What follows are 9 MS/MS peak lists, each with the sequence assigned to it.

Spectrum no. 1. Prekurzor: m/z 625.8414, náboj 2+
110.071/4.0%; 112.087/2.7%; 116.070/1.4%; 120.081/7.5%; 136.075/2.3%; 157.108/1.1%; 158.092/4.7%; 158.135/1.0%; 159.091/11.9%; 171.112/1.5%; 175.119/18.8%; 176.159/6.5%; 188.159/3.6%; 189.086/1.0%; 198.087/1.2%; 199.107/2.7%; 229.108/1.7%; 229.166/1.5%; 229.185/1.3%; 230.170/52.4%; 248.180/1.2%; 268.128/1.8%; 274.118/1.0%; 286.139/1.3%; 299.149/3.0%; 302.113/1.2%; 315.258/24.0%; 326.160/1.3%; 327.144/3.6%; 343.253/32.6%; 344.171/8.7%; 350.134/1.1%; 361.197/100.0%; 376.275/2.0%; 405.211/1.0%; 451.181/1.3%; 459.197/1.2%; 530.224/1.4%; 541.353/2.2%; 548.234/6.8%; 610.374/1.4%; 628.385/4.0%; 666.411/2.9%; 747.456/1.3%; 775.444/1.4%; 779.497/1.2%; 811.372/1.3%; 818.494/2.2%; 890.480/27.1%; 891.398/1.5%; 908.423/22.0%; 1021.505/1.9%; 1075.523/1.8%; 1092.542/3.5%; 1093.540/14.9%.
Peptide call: (tmt)-LPTSFDWR (confidence 99%)
What each peak is: y2 = 361.197 | tag ion = 230.170 | b1 = 343.253 | b6 = 890.480 | a1 = 315.258 | y7 = 908.423 | y1 = 175.119 | immonium W = 159.091 | y2-NH3 = 344.171 | immonium F = 120.081 | internal-PTSFD = 548.234 | y1-NH3 = 158.092 | b4 = 628.385 | immonium R-NH3 = 112.087 | internal-PT = 199.107 | b3 = 541.353 | internal-PTS-H2O = 268.128 | internal-PT-CO = 171.112 | y7-NH3 = 891.398 | b4-H2O = 610.374 | internal-PTS = 286.139 | internal-TSFD = 451.181 | y6 = 811.372 | internal-DW = 302.113 | y3-NH3 = 459.197 | y1-H2O = 157.108 | internal-SFD = 350.134 | internal-DW-CO = 274.118 | internal-TS = 189.086

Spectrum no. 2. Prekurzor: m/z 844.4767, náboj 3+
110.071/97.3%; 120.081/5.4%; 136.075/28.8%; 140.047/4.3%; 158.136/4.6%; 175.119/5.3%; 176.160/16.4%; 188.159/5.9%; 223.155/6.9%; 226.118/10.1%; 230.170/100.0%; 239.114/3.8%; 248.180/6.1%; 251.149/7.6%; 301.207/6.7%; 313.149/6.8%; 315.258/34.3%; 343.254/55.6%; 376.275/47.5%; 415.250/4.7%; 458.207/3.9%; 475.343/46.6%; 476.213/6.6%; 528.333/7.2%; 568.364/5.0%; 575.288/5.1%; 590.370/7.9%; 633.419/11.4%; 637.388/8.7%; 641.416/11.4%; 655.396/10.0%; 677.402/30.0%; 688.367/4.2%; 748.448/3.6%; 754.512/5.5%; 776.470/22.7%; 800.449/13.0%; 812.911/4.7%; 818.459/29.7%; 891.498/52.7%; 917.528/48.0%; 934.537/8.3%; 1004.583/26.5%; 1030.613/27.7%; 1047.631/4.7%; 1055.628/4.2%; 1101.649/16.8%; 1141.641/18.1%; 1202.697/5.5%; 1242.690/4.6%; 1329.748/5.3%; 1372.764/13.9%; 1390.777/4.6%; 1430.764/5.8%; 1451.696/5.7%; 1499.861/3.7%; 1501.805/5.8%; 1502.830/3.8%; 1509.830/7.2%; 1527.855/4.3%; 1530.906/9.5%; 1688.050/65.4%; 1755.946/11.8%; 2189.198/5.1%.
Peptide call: (tmt)-IPQSYVIATSTHIDVSDVK(tmt) (confidence 99%)
What each peak is: tag ion = 230.170 | immonium H = 110.071 | b1 = 343.254 | y6 = 891.498 | b6 = 917.528 | y1 = 376.275 | y2 = 475.343 | a1 = 315.258 | y4 = 677.402 | b5 = 818.459 | immonium Y = 136.075 | b7 = 1030.613 | y7 = 1004.583 | y5 = 776.470 | y8 = 1141.641 | b8 = 1101.649 | b11-H2O = 1372.764 | b5-H2O = 800.449 | b14 = 1755.946 | internal-PQ = 226.118 | b4 = 655.396 | b4-H2O = 637.388 | y3 = 590.370 | internal-HI = 251.149 | b12-H2O = 1509.830 | internal-HI-CO = 223.155 | internal-PQS = 313.149 | internal-PQSY = 476.213 | y12 = 1501.805 | y11 = 1430.764 | b9 = 1202.697 | b3 = 568.364 | y9 = 1242.690 | b11 = 1390.777 | internal-PQSYVI = 688.367 | internal-TH = 239.114

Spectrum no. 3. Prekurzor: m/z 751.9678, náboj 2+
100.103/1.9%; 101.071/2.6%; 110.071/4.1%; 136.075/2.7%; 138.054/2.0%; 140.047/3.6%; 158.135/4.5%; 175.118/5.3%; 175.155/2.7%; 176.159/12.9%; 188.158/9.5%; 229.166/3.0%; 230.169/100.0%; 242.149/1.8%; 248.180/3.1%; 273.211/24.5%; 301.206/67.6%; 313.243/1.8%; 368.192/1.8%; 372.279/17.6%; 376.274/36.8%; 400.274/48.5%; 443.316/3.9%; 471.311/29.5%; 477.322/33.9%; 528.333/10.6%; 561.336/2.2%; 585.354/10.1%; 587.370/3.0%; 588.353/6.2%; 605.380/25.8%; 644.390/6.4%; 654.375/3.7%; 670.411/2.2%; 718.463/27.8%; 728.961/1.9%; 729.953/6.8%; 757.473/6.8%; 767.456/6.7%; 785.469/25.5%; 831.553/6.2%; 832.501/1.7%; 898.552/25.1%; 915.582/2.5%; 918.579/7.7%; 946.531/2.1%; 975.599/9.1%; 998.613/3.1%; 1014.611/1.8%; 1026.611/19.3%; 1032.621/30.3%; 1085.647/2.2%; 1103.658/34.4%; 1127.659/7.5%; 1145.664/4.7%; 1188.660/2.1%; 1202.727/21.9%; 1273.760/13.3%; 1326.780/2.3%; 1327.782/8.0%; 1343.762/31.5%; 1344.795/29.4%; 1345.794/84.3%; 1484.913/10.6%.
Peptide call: (tmt)-AVAGGSILQTK(tmt) (confidence 99%)
What each peak is: tag ion = 230.169 | b1 = 301.206 | b2 = 400.274 | y1 = 376.274 | y9 = 1103.658 | y2 = 477.322 | y8 = 1032.621 | b3 = 471.311 | y4 = 718.463 | y3 = 605.380 | b7 = 785.469 | b8 = 898.552 | a1 = 273.211 | y10 = 1202.727 | b9 = 1026.611 | a2 = 372.279 | b4 = 528.333 | b5 = 585.354 | y7 = 975.599 | y6 = 918.579 | b10 = 1127.659 | a7 = 757.473 | b7-H2O = 767.456 | y5 = 831.553 | y3-NH3 = 588.353 | a3 = 443.316 | b6-H2O = 654.375 | a9 = 998.613 | y3-H2O = 587.370 | immonium Q = 101.071 | y9-H2O = 1085.647 | y8-H2O = 1014.611 | internal-LQ = 242.149

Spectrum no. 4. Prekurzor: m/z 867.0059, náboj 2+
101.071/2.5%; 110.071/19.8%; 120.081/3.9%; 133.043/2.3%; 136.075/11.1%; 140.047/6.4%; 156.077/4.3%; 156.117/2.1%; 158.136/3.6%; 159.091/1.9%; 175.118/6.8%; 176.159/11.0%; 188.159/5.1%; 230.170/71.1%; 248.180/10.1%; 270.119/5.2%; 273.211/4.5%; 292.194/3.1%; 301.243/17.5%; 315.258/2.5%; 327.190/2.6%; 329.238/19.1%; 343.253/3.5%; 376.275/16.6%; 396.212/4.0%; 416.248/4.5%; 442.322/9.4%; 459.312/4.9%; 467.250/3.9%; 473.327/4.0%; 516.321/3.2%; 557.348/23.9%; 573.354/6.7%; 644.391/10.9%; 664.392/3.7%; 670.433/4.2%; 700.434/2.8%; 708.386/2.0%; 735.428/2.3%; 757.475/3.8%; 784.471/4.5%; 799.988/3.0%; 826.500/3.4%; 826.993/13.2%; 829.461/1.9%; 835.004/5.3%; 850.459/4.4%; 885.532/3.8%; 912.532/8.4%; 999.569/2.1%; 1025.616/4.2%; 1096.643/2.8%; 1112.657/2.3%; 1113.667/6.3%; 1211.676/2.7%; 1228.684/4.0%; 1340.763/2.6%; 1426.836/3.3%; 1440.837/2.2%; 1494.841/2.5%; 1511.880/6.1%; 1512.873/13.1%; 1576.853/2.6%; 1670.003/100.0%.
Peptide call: (tmt)-VLDLNQIANM(ox)K(tmt) (confidence 99%)
What each peak is: tag ion = 230.170 | b3 = 557.348 | b1 = 329.238 | a1 = 301.243 | y1 = 376.275 | y4-CH4SO = 644.391 | b2 = 442.322 | b6 = 912.532 | y3-CH4SO = 573.354 | parent-CH4SO 2+ = 835.004 | y2-CH4SO = 459.312 | b5 = 784.471 | b4 = 670.433 | b7 = 1025.616 | y6-CH4SO = 885.532 | y5-CH4SO = 757.475 | b8 = 1096.643 | y10-CH4SO = 1340.763 | immonium Q = 101.071 | y8-CH4SO = 1112.657 | y7-CH4SO = 999.569 | y4 = 708.386

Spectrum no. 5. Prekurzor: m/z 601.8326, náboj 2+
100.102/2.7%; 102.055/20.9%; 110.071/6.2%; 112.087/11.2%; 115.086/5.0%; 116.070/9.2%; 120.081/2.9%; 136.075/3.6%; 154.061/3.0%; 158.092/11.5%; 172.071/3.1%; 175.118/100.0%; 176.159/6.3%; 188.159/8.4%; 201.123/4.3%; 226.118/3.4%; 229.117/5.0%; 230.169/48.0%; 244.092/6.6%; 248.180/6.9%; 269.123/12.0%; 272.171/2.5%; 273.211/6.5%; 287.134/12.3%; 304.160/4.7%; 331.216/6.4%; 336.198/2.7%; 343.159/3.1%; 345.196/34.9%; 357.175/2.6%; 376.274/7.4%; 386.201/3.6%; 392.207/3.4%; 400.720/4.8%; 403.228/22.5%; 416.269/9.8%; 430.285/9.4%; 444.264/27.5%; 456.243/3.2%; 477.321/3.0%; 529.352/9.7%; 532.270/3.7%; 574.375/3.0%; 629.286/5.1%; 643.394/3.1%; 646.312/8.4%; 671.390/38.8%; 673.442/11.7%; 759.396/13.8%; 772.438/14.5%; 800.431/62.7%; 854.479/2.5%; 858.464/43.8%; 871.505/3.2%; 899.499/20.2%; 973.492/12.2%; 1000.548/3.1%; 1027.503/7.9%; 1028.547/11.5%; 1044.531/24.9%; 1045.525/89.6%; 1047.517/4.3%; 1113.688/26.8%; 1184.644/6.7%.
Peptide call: (tmt)-DVLNEVER (confidence 99%)
What each peak is: y1 = 175.118 | b5 = 800.431 | tag ion = 230.169 | y7 = 858.464 | b4 = 671.390 | b1 = 345.196 | b2 = 444.264 | y3 = 403.228 | immonium E = 102.055 | b6 = 899.499 | a5 = 772.438 | y6 = 759.396 | y2-NH3 = 287.134 | b7 = 1028.547 | y1-NH3 = 158.092 | immonium R-NH3 = 112.087 | a2 = 416.269 | a3 = 529.352 | y5 = 646.312 | internal-NE = 244.092 | y5-NH3 = 629.286 | internal-EV = 229.117 | y2 = 304.160 | internal-EV-CO = 201.123 | y4 = 532.270 | y3-NH3 = 386.201 | a6 = 871.505 | internal-VLNE = 456.243 | internal-NEV = 343.159 | a7 = 1000.548 | a4 = 643.394 | internal-LNE = 357.175

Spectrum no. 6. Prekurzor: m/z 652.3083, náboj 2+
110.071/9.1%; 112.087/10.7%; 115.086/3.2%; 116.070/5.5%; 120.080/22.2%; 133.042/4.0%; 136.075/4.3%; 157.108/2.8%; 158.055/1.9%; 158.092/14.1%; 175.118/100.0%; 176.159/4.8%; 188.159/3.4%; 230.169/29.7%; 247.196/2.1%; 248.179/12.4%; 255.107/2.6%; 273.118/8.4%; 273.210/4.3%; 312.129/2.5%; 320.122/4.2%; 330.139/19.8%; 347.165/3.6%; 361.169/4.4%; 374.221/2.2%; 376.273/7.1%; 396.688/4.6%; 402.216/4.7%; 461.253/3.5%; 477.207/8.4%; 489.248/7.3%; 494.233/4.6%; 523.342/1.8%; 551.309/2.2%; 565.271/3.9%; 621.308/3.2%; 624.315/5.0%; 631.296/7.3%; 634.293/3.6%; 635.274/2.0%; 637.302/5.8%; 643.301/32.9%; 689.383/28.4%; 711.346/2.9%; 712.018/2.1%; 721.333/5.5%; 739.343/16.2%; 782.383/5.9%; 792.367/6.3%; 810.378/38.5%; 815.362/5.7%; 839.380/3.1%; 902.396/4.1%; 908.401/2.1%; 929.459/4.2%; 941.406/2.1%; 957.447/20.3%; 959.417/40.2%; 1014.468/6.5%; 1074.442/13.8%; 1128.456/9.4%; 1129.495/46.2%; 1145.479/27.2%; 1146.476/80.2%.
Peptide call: (tmt)-DGSYSAFGDR (confidence 99%)
What each peak is: y1 = 175.118 | b9 = 1129.495 | y9 = 959.417 | b6 = 810.378 | parent-H2O 2+ = 643.301 | tag ion = 230.169 | immonium F = 120.080 | b7 = 957.447 | y3-NH3 = 330.139 | b5 = 739.343 | y1-NH3 = 158.092 | immonium R-NH3 = 112.087 | y4-NH3 = 477.207 | y2-NH3 = 273.118 | b3 = 489.248 | b8 = 1014.468 | b6-H2O = 792.367 | a6 = 782.383 | y7 = 815.362 | b5-H2O = 721.333 | b2 = 402.216 | y4 = 494.233 | immonium Y = 136.075 | internal-FGD = 320.122 | y8 = 902.396 | y5 = 565.271 | y3 = 347.165 | a3 = 461.253 | a5 = 711.346 | y1-H2O = 157.108 | a2 = 374.221 | y9-H2O = 941.406 | y6-NH3 = 635.274

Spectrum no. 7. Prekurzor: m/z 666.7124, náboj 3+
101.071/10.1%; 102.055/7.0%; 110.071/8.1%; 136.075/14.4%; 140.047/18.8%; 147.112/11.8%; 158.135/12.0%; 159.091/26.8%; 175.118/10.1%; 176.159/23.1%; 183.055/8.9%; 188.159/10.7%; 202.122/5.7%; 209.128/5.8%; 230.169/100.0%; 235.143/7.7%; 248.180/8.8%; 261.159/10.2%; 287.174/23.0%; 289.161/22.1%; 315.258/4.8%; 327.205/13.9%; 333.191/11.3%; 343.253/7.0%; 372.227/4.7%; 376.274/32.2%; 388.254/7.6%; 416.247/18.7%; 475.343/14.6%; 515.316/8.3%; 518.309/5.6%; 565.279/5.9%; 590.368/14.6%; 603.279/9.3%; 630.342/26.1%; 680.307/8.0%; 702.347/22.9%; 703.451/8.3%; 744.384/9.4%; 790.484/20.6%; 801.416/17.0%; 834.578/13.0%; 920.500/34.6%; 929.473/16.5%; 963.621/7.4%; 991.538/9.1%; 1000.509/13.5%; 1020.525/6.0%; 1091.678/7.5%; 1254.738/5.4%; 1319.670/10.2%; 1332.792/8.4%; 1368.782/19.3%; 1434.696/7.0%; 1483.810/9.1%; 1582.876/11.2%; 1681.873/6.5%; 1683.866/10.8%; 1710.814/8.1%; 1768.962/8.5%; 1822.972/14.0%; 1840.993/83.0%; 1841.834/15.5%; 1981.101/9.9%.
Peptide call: (tmt)-WVDNYQETK(tmt)K(tmt) (confidence 99%)
What each peak is: tag ion = 230.169 | y1 = 376.274 | immonium W = 159.091 | b3 = 630.342 | y7 = 1368.782 | b1 = 416.247 | immonium Y = 136.075 | y3 = 834.578 | y9 = 1582.876 | immonium Q = 101.071 | b4 = 744.384 | y8 = 1483.810 | b2 = 515.316 | a1 = 388.254 | y5 = 1091.678 | y4 = 963.621 | immonium E = 102.055 | y6 = 1254.738

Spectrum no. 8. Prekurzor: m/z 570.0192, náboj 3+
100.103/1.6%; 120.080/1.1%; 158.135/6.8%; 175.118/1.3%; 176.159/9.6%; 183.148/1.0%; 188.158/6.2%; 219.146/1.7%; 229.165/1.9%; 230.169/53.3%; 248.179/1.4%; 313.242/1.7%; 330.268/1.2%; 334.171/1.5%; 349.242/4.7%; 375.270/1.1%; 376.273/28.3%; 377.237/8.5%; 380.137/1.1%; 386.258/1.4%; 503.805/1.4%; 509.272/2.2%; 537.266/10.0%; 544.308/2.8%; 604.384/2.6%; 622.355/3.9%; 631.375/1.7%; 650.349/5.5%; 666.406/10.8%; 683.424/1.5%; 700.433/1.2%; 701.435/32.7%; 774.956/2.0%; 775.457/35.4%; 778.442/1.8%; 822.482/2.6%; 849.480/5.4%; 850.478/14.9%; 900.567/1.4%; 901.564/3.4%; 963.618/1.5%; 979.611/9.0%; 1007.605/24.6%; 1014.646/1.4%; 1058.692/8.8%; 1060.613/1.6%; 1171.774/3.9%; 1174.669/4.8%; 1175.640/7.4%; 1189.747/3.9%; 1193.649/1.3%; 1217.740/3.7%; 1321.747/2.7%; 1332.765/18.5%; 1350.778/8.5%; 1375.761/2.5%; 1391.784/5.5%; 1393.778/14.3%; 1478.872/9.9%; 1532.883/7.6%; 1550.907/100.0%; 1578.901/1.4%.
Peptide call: (tmt)-FC(cam)IK(tmt)PIDK(tmt) (confidence 99%)
What each peak is: tag ion = 230.169 | y4 = 701.435 | y1 = 376.273 | b4 = 1007.605 | b7 = 1332.765 | y7 2+ = 666.406 | b2 = 537.266 | a4 = 979.611 | y5 = 1058.692 | b1 = 377.237 | b3 = 650.349 | a1 = 349.242 | y6 = 1171.774 | a6 = 1189.747 | a3 = 622.355 | b6 = 1217.740 | y3 = 604.384 | a2 = 509.272 | internal-C(cam)IK(tmt) = 631.375 | y4-H2O = 683.424 | immonium F = 120.080

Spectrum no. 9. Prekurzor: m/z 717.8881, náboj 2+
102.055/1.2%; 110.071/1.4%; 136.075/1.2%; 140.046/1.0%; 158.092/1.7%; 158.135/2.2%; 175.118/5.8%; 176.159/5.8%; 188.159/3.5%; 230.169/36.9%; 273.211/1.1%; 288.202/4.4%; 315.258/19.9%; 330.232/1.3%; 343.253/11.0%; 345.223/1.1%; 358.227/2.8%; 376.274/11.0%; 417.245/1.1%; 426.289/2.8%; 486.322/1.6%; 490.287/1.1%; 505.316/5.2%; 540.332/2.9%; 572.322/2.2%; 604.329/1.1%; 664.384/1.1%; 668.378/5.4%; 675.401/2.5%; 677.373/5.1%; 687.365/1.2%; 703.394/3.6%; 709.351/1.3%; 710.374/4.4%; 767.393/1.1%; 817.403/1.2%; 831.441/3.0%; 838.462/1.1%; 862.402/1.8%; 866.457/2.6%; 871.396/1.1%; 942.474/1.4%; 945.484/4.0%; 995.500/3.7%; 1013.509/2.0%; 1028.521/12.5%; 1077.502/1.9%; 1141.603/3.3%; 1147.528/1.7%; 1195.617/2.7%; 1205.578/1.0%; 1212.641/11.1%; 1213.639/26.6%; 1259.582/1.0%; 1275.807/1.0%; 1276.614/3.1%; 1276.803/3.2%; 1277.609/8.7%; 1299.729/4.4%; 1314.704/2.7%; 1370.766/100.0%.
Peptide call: (tmt)-IM(ox)NYYEK(tmt) (confidence 99%)
What each peak is: tag ion = 230.169 | a1 = 315.258 | y6-CH4SO = 1028.521 | y1 = 376.274 | b1 = 343.253 | y3 = 668.378 | y2 = 505.316 | y5 = 945.484 | b6-CH4SO = 995.500 | b4-CH4SO = 703.394 | y4 = 831.441 | b3-CH4SO = 540.332 | b2-CH4SO = 426.289 | b5-CH4SO = 866.457 | immonium E = 102.055 | immonium Y = 136.075 | b3 = 604.329 | b2 = 490.287 | b4 = 767.393

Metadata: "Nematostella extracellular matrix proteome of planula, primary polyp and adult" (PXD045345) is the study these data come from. The origin of the sample is Nematostella vectensis. The sample was digested using trypsin. The instrument used was Q Exactive.